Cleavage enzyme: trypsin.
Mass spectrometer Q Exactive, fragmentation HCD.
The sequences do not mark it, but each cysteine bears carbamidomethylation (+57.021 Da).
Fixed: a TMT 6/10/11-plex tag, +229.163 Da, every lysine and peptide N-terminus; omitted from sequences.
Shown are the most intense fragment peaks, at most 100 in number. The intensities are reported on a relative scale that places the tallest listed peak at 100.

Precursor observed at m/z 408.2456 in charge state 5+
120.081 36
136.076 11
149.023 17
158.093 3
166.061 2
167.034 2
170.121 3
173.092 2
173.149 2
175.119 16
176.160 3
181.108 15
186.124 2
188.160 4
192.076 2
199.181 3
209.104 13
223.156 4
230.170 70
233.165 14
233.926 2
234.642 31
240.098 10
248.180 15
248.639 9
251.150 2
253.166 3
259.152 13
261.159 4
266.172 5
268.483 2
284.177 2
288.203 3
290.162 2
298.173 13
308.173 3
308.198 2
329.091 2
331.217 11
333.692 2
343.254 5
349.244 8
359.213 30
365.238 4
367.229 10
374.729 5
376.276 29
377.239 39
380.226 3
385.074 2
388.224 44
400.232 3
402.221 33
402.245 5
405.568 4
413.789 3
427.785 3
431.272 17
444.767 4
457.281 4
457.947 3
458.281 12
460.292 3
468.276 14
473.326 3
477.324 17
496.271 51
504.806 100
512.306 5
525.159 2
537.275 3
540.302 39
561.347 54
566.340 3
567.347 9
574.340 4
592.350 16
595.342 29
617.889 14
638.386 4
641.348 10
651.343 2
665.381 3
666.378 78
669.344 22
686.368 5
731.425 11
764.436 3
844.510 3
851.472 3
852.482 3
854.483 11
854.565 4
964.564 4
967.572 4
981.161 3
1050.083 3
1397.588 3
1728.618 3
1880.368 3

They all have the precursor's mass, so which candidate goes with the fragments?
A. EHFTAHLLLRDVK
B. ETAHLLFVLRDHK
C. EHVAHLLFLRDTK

Candidate C.

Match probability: 99%
Peak labels: 376.276 [y1]; 477.324 [y2]; 592.350 [y3]; 374.729 [y4(2+)]; 431.272 [y5(2+)]; 504.806 [y6(2+)]; 561.347 [y7(2+)]; 617.889 [y8(2+)]; 457.947 [y9(3+)]; 359.213 [b1]; 496.271 [b2]; 248.639 [b2(2+)]; 595.342 [b3]; 298.173 [b3(2+)]; 666.378 [b4]; 333.692 [b4(2+)]; 402.221 [b5(2+)]; 268.483 [b5(3+)]; 460.292 [y2-17]; 574.340 [y3-18]; 731.425 [y4-17]; 844.510 [y5-17]; 331.217 [a1]; 468.276 [a2]; 567.347 [a3]; 638.386 [a4]; 181.108 [internal AH-28]; 209.104 [internal AH]; 223.156 [internal HL-28]; 233.165 [internal LF-28]; 251.150 [internal HL]; 261.159 [internal LF]; 308.173 [internal HVA]; 120.081 [imm(F)]; 230.170 [cleaved tag]